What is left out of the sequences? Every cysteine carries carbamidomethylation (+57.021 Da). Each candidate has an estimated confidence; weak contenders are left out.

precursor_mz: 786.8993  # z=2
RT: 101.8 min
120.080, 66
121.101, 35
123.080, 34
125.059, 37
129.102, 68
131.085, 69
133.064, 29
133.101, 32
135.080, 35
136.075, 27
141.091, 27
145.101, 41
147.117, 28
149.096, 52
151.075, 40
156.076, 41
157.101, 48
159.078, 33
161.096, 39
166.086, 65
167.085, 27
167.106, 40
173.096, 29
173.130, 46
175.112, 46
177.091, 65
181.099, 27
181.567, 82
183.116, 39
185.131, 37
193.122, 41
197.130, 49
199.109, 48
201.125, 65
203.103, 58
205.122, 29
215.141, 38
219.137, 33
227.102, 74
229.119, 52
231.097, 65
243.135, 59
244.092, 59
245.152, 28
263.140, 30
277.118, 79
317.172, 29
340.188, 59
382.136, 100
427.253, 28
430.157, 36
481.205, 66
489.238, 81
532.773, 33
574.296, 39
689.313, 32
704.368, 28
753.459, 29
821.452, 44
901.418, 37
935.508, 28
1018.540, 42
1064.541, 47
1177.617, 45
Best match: DEHVKLVNELTEF (99%)
Theoretical neutral mass: 1571.7831 Da
Backbone bonds with an ion: 7 of 12
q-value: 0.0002
From protein: Albumin (ALB, P02769)
Location: 61-73
Measured neutral mass: 1571.784 Da
Ions assigned:
120.080: immonium F
166.086: y1
277.118: y2-H2O
382.136: b3
481.205: b4
532.773: b9++
704.368: b12++
821.452: b7
935.508: b8
1064.541: b9
1177.617: b10

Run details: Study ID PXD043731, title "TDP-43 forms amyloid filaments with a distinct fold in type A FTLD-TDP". In terms of species, the sample is from Homo sapiens. The proteins had been digested by chymotrypsin. Fragmentation by HCD; spectra measured on Orbitrap Eclipse.